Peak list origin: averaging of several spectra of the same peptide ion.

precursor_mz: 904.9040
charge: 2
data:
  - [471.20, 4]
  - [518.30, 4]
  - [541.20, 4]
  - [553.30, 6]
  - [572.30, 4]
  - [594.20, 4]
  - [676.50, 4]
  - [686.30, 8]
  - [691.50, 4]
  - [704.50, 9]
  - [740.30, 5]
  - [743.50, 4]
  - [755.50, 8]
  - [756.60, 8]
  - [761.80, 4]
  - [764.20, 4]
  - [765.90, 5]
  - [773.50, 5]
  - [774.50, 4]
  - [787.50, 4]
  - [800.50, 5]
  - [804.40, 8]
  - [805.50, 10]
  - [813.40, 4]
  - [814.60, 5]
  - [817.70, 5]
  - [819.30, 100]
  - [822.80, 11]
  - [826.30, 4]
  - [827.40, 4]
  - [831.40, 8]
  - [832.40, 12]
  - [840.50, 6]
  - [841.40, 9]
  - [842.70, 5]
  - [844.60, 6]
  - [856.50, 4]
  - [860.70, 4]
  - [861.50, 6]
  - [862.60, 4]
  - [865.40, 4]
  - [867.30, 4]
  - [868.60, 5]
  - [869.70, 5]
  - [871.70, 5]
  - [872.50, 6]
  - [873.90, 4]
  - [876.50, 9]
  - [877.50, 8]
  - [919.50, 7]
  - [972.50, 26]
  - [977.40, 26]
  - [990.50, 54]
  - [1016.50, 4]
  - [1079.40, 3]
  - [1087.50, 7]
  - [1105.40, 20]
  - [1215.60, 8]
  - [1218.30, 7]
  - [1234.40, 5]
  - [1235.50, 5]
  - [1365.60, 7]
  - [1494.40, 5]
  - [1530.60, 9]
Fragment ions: y5 at 594.20, b7-H2O at 686.30, b7 at 704.50, a8 at 804.40, y8 at 819.30, b8 at 832.40, b9 at 919.50, b10-H2O at 972.50, y10 at 977.40, b10 at 990.50, y11 at 1105.40, b13 at 1215.60, y13 at 1365.60, b16 at 1530.60
Top hit: GASVEFLQSAPGADEAME [99%]
PTMs: none
Calculated monoisotopic mass: 1807.7934 Da
Matched intensity: 53%
Bonds covered: 7 of 17
Protein's organism: Schizosaccharomyces pombe

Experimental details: The biological material was derived from Schizosaccharomyces pombe. Fragmentation technique: CID. Fragments were measured at unit resolution, so match them within 0.5 m/z.